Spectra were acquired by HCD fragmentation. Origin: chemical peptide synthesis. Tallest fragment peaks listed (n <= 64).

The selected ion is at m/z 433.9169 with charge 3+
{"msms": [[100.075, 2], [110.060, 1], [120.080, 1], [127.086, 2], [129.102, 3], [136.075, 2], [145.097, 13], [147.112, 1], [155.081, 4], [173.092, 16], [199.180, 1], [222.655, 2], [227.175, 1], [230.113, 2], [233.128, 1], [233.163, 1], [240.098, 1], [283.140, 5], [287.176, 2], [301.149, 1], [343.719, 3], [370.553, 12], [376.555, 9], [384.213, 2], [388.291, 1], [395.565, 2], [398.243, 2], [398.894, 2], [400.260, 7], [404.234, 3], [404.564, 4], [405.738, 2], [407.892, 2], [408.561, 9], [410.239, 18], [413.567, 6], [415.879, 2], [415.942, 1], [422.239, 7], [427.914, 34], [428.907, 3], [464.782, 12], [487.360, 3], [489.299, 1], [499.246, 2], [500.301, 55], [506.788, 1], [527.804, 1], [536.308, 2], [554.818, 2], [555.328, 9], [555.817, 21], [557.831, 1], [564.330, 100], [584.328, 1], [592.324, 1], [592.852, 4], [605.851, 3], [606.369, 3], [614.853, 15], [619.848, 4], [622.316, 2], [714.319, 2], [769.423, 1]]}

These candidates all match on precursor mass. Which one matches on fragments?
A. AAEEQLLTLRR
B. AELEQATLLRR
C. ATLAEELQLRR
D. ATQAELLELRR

Candidate D, ATQAELLELRR. b and y ions that find a matching peak: 2 for A, 2 for B, 4 for C and 10 for D.

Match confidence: very strong
Interpreted peaks: 222.655 y3++, 287.176 y4++, 343.719 y5++, 400.260 y6++, 464.782 y7++, 500.301 y8++, 564.330 y9++, 376.555 y9+++, 614.853 y10++, 410.239 y10+++, 173.092 b2, 301.149 b3, 555.817 y9-NH3++, 605.851 y10-H2O++, 155.081 b2-H2O, 283.140 b3-H2O, 145.097 a2, 427.914 precursor-H2O+++, 199.180 int. LL-CO, 227.175 int. LL, 230.113 int. TQ